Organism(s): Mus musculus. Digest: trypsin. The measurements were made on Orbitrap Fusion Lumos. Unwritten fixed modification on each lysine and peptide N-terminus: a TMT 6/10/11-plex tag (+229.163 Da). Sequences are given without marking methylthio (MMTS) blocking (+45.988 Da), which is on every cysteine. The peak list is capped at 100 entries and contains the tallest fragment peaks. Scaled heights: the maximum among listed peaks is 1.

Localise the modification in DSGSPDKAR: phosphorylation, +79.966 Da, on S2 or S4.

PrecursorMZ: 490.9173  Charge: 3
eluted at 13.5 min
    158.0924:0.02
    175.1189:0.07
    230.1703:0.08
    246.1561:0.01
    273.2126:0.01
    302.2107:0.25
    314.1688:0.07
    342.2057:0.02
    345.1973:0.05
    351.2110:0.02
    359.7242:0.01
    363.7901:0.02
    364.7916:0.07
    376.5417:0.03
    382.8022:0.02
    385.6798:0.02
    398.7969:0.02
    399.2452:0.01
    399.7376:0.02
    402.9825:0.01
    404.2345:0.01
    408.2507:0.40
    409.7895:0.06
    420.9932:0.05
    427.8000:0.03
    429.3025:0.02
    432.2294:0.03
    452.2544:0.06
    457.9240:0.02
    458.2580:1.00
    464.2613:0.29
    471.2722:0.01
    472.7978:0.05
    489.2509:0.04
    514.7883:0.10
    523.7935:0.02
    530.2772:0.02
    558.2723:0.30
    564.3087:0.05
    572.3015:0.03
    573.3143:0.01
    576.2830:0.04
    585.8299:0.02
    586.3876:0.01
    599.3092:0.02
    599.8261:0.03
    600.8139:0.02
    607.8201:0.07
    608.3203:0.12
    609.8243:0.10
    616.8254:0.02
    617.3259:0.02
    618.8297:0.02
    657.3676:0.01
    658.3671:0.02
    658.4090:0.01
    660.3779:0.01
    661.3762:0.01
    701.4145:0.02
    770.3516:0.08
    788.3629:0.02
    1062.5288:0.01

The site turns out to be S4: DSGS(+79.97)PDKAR. A modification at S4 accounts for b2 at 432.2294 and b3 at 489.2509, whereas one at S2 does not.

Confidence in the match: 99%
Peak identities:
y1-NH3: 158.0924
y1: 175.1189
intact tag: 230.1703
y2: 246.1561
y3++: 302.2107
b1: 345.1973
y4-NH3++: 351.2110
y4++: 359.7242
y5-H2O++: 399.2452
y5-NH3++: 399.7376
a2: 404.2345
y5++: 408.2507
int KA: 429.3025
b2: 432.2294
precursor-H3PO4+++: 458.2580
y7-H3PO4++: 471.2722
b3: 489.2509
y8-H3PO4++: 514.7883
b4-H3PO4: 558.2723
b7-H3PO4++: 564.3087
y3-NH3: 586.3876
b8-H3PO4++: 599.8261
y4-NH3: 701.4145
b6-H3PO4: 770.3516